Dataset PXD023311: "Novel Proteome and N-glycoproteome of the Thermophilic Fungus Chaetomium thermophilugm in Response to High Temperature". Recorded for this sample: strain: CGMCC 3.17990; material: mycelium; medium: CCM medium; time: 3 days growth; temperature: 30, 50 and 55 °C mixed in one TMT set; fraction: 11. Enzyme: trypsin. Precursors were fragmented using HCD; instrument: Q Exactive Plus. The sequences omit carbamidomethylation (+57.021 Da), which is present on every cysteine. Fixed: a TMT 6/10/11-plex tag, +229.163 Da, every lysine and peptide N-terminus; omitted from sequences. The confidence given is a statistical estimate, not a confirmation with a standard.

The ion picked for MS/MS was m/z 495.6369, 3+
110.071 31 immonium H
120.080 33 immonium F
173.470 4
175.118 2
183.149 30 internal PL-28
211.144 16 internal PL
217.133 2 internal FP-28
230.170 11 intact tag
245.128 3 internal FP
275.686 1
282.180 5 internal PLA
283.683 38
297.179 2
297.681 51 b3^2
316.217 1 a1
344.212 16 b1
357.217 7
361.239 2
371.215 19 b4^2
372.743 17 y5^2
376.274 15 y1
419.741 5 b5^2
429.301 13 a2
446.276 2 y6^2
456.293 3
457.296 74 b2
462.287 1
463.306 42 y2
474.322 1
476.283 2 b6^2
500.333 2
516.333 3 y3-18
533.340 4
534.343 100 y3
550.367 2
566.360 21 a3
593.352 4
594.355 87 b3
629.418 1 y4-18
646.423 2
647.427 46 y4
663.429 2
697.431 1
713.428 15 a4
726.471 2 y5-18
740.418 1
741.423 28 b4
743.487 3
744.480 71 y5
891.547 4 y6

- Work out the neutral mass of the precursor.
  1483.889 Da; that is (m/z − 1.00728) times 3.

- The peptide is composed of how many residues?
  It has 9 residues.

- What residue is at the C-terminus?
  K, that is, lysine.

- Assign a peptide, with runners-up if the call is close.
  1) NLHFPLASK, probability 99%